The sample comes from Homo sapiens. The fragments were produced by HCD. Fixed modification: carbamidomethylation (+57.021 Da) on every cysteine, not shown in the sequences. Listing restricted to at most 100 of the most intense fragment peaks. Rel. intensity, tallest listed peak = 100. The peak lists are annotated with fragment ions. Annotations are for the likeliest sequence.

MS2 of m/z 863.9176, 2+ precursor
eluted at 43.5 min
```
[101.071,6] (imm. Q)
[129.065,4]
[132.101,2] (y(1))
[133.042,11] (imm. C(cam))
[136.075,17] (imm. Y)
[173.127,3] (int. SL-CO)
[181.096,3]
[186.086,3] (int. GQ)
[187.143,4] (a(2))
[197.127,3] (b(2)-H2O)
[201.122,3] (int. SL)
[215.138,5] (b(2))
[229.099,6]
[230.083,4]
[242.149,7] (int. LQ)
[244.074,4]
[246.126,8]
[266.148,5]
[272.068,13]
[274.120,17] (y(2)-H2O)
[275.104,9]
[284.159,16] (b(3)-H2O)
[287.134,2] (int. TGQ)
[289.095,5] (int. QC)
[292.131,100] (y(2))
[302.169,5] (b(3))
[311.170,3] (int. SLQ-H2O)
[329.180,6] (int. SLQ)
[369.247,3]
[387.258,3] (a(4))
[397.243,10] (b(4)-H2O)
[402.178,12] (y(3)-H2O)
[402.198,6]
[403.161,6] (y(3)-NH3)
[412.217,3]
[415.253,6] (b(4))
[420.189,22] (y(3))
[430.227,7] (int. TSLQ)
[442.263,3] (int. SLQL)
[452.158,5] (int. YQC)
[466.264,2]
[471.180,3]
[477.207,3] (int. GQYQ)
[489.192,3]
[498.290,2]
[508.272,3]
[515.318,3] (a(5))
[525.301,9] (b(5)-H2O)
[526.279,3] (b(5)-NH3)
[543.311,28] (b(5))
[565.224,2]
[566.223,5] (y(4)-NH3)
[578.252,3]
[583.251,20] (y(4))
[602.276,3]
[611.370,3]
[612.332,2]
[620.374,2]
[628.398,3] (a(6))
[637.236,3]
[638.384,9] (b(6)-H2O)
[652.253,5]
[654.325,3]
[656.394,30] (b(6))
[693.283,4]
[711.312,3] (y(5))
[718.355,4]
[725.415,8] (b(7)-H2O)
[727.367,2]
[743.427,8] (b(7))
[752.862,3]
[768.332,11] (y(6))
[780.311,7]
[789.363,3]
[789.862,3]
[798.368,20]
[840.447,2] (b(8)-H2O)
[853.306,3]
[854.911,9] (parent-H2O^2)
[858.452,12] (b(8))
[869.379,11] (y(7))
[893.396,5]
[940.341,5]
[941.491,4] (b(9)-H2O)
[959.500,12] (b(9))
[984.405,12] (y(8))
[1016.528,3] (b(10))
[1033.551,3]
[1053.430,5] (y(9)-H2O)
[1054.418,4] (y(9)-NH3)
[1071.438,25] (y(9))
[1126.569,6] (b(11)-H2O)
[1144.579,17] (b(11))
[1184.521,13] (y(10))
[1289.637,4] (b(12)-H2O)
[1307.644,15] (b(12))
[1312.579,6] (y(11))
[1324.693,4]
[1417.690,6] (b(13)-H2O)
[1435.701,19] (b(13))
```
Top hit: ITSLQLSDTGQYQCL
Probability correct: 99%
Modified residues: only the fixed ones
Molecular formula: C73H119N19O27S
Precursor error: -2.1 ppm
Matched intensity: 78%
Cleavages seen: 13 of 14
Source protein: Tyrosine-protein kinase receptor UFO (AXL, P30530)
Observed mass: 1725.821 Da
Residues the ladder does not order: I1-T2